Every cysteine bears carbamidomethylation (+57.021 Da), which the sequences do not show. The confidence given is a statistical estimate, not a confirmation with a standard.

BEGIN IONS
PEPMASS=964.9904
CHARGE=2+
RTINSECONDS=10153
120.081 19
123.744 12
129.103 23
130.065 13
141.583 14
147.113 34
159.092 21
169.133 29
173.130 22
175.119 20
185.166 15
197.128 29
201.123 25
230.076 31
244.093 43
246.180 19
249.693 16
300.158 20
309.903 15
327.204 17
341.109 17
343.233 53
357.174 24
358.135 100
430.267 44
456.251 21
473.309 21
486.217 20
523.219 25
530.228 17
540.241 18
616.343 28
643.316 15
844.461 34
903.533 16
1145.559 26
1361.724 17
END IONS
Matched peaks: 147.113 -> y1, 246.180 -> y2, 343.233 -> y3, 430.267 -> y4, 616.343 -> y5, 844.461 -> y7, 1145.559 -> y9, 230.076 -> b2, 358.135 -> b3, 129.103 -> y1-H2O, 341.109 -> b3-NH3, 540.241 -> b5-H2O, 169.133 -> int PV-CO, 173.130 -> int IS-CO, 197.128 -> int PV, 201.123 -> int IS, 244.093 -> int DQ, 357.174 -> int DQI, 159.092 -> imm(W)
What it could be: {"NDQISLIWDLDWSPVK": 0.99}
Modifications: none
Calculated monoisotopic mass: 1927.9680 Da
Explained intensity: 66%
Species: Proteus mirabilis

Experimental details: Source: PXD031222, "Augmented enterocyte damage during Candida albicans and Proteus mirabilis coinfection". The study's record names Candida albicans and Proteus mirabilis HI4320. Experimental condition: strain: HI4320; medium: KBM cell culture medium; treatment: none (unconditioned medium); time: 5 h. Peptides were produced with trypsin as the protease. Mass spectrometer used: Q Exactive HF.